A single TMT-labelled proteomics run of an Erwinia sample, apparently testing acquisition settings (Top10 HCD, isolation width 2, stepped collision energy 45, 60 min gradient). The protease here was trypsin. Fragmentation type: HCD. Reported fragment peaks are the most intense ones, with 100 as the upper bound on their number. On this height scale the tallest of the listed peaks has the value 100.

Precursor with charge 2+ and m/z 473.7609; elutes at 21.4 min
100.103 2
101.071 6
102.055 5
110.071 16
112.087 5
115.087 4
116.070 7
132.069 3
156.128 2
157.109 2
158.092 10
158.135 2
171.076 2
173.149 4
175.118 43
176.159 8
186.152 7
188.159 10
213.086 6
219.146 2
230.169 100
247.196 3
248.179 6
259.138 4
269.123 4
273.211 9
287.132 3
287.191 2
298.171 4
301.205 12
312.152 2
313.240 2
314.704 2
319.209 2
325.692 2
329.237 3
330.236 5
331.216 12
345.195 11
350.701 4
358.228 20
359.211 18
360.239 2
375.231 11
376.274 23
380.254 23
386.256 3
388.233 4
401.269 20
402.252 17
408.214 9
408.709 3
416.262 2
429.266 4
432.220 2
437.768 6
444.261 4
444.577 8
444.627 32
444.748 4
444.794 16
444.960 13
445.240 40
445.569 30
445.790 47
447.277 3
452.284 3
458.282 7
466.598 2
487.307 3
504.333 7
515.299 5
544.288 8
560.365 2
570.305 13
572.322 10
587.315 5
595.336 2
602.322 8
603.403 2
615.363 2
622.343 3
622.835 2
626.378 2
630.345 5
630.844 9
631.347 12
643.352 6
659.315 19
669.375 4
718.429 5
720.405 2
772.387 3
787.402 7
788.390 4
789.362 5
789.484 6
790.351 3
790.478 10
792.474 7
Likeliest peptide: [TMT6plex]-DVAGAER
Conf.: 0.90
Calculated monoisotopic mass: 945.5082 Da
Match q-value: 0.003
Neutral mass: 945.507 Da
Order taken from the database: none
Peak assignments:
ion	m/z
imm. E	102.055
imm. R-NH3	112.087
y1-H2O	157.109
y1-NH3	158.092
y1	175.118
cleaved tag	230.169
y2-NH3	287.132
b1	345.195
a2	416.262
y4	432.220
b2	444.261
a3	487.307
b3	515.299
b4	572.322
y6	602.322
a5	615.363
b5	643.352
b6	772.387